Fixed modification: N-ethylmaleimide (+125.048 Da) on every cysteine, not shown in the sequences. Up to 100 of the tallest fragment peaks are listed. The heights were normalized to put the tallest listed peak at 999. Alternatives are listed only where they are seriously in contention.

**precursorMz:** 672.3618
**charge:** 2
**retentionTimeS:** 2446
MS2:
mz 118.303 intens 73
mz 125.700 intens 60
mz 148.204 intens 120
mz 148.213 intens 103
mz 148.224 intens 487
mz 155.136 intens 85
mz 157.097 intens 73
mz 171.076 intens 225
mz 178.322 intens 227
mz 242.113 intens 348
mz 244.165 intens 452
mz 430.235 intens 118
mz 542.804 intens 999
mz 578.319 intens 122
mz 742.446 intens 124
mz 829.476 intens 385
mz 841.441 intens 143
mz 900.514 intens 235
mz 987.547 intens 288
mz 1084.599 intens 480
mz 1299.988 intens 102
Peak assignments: {"244.165": "y2+", "742.446": "y7+", "829.476": "y8+", "900.514": "y9+", "987.547": "y10+", "1084.599": "y11+", "542.804": "y11++", "578.319": "y12++", "171.076": "b2-H2O+", "242.113": "b3-H2O+"}
Match: STAPSASASLQVPK, probability 99%
Calculated mass: 1342.7092 Da | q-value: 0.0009

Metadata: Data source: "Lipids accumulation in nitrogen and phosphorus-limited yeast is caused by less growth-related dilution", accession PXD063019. The study covers Yarrowia lipolytica and Rhodotorula toruloides. Recorded for this sample: strain: IFO0880; material: cells; method: label-free data-dependent acquisition, Orbitrap Fusion Lumos. The peptides come from proteins digested with trypsin. The fragmentation method was HCD.